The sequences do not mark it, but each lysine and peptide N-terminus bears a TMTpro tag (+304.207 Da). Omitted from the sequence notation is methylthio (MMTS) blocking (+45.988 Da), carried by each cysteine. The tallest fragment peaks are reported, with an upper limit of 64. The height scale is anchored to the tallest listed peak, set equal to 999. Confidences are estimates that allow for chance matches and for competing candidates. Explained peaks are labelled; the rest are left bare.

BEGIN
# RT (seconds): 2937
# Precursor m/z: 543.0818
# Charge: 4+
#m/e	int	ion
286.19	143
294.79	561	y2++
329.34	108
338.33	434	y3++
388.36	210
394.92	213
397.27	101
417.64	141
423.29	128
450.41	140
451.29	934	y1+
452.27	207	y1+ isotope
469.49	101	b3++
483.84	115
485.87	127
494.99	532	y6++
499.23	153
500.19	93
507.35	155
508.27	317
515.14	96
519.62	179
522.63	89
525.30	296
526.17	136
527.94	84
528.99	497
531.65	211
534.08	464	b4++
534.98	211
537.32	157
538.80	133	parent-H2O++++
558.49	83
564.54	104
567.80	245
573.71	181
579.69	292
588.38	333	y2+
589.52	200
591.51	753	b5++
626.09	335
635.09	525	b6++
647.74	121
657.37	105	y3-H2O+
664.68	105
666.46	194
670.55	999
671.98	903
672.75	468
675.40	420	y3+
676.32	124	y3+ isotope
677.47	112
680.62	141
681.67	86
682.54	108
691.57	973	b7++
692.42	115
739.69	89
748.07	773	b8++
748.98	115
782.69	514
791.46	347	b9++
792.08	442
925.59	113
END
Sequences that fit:
- VTKEDSLLSHK 0.99
Formula: C78[13C]21H168N18[15N]6O28; Mass error: -0.3 ppm; Source protein: Band 4.1-like protein 5 (EPB41L5, Q9HCM4); Organism: Homo sapiens; Observed mass: 2168.298 Da

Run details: Sample source (organism): Homo sapiens. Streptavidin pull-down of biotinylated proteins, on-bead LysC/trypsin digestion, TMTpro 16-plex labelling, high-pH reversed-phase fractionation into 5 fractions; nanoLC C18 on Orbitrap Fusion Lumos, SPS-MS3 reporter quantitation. Digestion: trypsin. Acquisition: CID on Orbitrap Fusion Lumos. Fragments were measured at unit resolution, so match them within 0.5 m/z.